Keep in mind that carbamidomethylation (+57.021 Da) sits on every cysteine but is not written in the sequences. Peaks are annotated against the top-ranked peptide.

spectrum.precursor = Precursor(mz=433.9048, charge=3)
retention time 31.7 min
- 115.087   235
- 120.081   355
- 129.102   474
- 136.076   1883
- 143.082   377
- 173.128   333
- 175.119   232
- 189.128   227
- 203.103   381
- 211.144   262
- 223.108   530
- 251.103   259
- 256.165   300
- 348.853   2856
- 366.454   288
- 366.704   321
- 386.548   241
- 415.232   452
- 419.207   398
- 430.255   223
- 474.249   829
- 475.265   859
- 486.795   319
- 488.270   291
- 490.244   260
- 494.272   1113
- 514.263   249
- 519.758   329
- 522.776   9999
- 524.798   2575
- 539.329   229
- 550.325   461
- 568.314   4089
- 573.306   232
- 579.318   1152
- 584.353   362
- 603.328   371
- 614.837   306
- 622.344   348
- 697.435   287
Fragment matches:
mz,ion
175.119,y1 +R
474.249,y8 2+
522.776,y9 2+ +P
348.853,y9 3+
579.318,y10 2+ +L
386.548,y10 3+
614.837,y11 2+ +A
143.082,b2 +AA
256.165,b3 +L
514.263,y9-NH3 2+
115.087,a2
Peptide: AALPGTVPRMMR (prob. 90%)
Modified residues: none | Explained intensity: 48% | Bonds covered: 5 of 11 | Order taken from the database: G5-M11

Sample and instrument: Sample details: run type: standard. Precursors were fragmented using HCD. No biological sample was used; the peptides were synthesised.